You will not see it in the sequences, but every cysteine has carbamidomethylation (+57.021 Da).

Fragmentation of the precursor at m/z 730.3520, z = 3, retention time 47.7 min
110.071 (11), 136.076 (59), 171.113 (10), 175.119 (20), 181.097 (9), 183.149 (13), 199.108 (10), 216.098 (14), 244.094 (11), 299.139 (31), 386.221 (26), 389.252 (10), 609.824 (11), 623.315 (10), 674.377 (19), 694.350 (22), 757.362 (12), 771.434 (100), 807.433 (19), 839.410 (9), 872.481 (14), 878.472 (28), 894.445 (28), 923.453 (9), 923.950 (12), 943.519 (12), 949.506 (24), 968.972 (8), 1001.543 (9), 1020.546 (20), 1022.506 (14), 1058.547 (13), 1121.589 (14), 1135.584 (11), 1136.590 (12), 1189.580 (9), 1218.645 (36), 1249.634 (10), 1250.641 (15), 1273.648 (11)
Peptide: YYQN(+0.98)AYLHLQPFYNPTR [weak]
Neutral mass: 2188.034 Da
What each peak is:
imm H 110.071
imm Y 136.076
y1+ 175.119
a2+ 299.139
y7+ 894.445
y15-NH3++ 923.453
y15-NH3++ M+1 923.950
y8+ 1022.506
y9+ 1135.584
y9+ M+1 1136.590

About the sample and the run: The material is from Bos taurus. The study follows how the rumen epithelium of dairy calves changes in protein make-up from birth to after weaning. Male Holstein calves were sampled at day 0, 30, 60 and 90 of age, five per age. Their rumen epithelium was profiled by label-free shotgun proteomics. Sample details: strain: Holstein; material: rumen epithelium. Proteins were subjected to digestion with trypsin. Mass spectrometer Q Exactive HF, fragmentation HCD.